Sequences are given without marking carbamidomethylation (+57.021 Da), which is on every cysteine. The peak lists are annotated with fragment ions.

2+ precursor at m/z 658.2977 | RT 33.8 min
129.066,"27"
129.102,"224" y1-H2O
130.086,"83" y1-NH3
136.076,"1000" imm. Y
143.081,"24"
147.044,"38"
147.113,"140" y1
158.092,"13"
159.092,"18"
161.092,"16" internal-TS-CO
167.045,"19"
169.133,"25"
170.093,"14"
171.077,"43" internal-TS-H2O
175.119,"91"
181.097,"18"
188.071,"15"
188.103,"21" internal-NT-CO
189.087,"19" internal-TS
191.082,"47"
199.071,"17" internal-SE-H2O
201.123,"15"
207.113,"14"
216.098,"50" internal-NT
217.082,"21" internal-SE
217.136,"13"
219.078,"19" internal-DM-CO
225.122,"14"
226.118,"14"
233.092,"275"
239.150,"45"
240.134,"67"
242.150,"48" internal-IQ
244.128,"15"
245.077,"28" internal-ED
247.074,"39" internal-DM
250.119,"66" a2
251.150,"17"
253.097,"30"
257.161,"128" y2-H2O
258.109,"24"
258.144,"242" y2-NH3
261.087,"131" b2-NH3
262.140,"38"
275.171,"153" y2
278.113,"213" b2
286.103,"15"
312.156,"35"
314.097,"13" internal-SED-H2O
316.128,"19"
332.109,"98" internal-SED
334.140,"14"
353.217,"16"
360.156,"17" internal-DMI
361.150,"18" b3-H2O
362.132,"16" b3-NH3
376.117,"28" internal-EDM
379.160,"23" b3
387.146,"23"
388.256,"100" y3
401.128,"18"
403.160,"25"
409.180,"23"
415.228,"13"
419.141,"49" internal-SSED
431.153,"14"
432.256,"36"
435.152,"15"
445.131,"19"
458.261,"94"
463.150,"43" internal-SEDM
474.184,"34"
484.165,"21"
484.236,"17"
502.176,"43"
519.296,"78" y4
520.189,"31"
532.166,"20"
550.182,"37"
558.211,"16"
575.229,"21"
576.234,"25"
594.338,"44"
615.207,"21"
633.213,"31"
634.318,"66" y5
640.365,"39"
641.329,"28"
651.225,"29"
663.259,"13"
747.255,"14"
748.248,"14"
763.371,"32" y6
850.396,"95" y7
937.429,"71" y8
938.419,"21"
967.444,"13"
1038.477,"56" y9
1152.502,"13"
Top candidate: YNTSSEDMIQK
Posterior probability: 0.99
Modifications: none
Precursor mass error: +3.5 ppm
Intensity explained: 65%
Bonds covered: 9 of 10

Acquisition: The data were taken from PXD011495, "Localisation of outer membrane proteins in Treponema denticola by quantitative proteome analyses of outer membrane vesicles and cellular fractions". Origin (species): Treponema denticola ATCC 35405. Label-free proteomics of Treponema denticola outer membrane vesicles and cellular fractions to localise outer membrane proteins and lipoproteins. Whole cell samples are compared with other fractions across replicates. SDS-PAGE for 6 min, in-gel trypsin digestion, Orbitrap (Q Exactive) LC-MS/MS, label-free quantification with MaxQuant. The sample: strain: ATCC 35405. Peptides were produced with trypsin as the protease. Recorded on Q Exactive.